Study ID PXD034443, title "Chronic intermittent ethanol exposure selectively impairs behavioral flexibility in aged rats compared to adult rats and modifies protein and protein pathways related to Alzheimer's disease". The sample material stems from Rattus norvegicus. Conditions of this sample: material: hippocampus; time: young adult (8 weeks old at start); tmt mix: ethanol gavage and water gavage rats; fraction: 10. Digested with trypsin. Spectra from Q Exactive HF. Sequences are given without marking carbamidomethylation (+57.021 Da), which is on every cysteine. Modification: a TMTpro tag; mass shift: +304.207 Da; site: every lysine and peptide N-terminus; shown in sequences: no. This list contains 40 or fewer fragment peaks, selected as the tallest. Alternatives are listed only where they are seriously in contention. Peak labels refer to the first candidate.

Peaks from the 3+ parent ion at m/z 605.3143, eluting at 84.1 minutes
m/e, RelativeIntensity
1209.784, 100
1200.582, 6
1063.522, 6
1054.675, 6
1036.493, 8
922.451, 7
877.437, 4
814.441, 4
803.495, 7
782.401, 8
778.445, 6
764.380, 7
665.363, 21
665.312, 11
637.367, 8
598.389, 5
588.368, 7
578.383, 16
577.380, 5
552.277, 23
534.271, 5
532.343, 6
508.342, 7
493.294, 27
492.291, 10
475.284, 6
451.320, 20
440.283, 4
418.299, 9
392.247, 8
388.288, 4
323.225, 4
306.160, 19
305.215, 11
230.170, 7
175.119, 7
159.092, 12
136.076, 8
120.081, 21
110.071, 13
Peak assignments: b2 552.28 | b3 665.36 | y2 306.16 | y5 665.31 | whole tag 305.22 | y9 1036.49 | b1 392.25 | a3 637.37 | y6 764.38 | y1 175.12 | y8 922.45 | b4 778.45 | y4 534.27
Assignment: SCILNGTVMLDMR (99%)
Molecular formula: C69[13C]7H133N19[15N]2O23S3 | Calculated mass: 1812.9221 Da | Precursor mass error: -0.6 ppm | Bonds covered: 10 of 12 | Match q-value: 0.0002 | Order not fixed by the main ion series: G6-T7, L10-D11